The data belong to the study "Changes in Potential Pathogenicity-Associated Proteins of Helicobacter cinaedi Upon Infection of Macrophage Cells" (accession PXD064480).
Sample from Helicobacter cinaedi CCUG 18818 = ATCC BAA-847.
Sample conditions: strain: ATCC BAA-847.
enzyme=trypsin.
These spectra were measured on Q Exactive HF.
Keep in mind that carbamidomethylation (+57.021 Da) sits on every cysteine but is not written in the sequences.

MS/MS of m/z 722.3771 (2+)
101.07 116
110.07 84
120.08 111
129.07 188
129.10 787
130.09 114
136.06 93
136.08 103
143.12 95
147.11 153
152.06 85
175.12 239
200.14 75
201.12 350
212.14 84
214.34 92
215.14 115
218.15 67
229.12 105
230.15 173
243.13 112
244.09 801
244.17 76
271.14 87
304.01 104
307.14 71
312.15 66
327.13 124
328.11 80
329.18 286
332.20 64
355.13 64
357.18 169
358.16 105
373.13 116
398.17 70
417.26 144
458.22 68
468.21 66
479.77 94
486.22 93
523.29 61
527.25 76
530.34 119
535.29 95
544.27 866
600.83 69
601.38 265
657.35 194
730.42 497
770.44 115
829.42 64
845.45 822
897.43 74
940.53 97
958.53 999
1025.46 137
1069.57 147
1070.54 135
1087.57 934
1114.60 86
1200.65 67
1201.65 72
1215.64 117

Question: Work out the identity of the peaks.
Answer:
175.12	y1
417.26	y3
530.34	y4
601.38	y5
730.42	y6
845.45	y7
958.53	y8
479.77	y8^2+
1087.57	y9
1200.65	y10
600.83	y10^2+
129.07	b2
244.09	b3
357.18	b4
486.22	b5
940.53	y8-H2O
1069.57	y9-H2O
1070.54	y9-NH3
535.29	y9-H2O^2+
468.21	b5-H2O
101.07	a2
329.18	a4
201.12	int(DI-CO)
215.14	int(IE-CO)
229.12	int(DI)
243.13	int(IE)
358.16	int(DIE)
1201.65	y10 isotope

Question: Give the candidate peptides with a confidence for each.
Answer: GADIELDEAINKR
Estimated probability: 99%